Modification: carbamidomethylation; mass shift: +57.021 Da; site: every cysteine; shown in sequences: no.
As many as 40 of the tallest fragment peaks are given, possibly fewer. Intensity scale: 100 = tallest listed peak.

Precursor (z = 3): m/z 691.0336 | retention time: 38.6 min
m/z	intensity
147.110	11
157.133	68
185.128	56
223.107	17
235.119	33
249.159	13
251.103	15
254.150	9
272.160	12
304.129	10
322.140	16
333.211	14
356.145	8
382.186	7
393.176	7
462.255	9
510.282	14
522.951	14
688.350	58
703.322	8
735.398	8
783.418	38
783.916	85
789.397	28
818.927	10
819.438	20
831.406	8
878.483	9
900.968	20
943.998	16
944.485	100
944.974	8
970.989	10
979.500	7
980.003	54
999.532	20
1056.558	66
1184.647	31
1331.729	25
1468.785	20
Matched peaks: 333.21 y3, 462.26 y4, 688.35 y6, 789.40 y7, 999.53 y9, 1056.56 y10, 1184.65 y11, 1331.73 y12, 1468.79 y13, 783.42 y14++, 818.93 y15++, 944.00 y17++, 979.50 y18++, 185.13 b2, 272.16 b3, 970.99 y18-NH3++, 254.15 b3-H2O, 157.13 a2, 223.11 int(SY-CO), 235.12 int(PH), 251.10 int(SY), 304.13 int(ASY-H2O), 322.14 int(ASY), 356.15 int(PEE), 382.19 int(PHF), 393.18 int(ASYA), 510.28 int(PHFK)
ID: LASYAPHFKGPITPEESVK (0.99)
Elemental formula: C96H147N23O28 | Calculated mass: 2070.0786 Da | Precursor error: +0.2 ppm | Share of listed intensity explained: 64% | Species: Sordaria macrospora

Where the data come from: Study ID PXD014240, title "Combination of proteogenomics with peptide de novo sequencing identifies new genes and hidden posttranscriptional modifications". The biological material was derived from Sordaria macrospora. Experimental condition: strain: R19027 (wild type); genotype: wild type; genome: PRJNA391581; material: mycelium; time: 7 days; medium: BMM liquid medium; method: trypsin digestion, pH 8. Proteins were subjected to digestion with trypsin.